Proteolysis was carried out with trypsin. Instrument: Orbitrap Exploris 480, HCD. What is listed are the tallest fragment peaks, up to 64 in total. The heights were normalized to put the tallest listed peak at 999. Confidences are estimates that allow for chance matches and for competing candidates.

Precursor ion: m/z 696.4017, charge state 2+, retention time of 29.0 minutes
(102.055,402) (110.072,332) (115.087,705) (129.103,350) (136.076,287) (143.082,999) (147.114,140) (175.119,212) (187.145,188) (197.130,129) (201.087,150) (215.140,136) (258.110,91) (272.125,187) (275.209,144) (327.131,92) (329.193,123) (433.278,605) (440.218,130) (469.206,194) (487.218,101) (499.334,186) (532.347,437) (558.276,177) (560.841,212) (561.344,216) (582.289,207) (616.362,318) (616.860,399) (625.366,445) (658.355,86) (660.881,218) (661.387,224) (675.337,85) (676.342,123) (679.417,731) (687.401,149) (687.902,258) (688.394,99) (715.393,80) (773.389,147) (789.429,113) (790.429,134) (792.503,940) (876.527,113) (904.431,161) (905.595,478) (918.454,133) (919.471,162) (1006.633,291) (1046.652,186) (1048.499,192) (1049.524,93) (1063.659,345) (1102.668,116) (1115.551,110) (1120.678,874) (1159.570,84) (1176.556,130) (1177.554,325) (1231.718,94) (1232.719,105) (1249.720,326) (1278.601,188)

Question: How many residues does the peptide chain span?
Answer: 14 residues.

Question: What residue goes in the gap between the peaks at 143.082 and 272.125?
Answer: The gap is 129.043, which matches glutamate (E), residue mass 129.043.

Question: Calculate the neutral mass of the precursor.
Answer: In daltons, 1390.789, from (m/z − 1.00728) × 2.

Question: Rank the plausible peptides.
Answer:
1. AAEGGTILFVGTKK (prob. 99%)

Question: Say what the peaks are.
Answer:
102.06	imm. E
115.09	a2
129.10	y1-H2O
143.08	b2
147.11	y1
187.15	internal TI-CO
197.13	internal TI-H2O
201.09	internal AE
215.14	internal TI
258.11	internal AEG
272.13	b3
275.21	y2
433.28	y4
469.21	b6-H2O
487.22	b6
532.35	y5
560.84	y11^2
561.34	y11^2+i
582.29	b7-H2O
616.36	y12-H2O^2
616.86	y12-H2O^2+i
625.37	y12^2
660.88	y13^2
661.39	y13^2+i
679.42	y6
687.40	prec-H2O^2
792.50	y7
1006.63	y9
1063.66	y10
1102.67	y11-H2O
1120.68	y11
1231.72	y12-H2O
1232.72	y12-H2O+i
1249.72	y12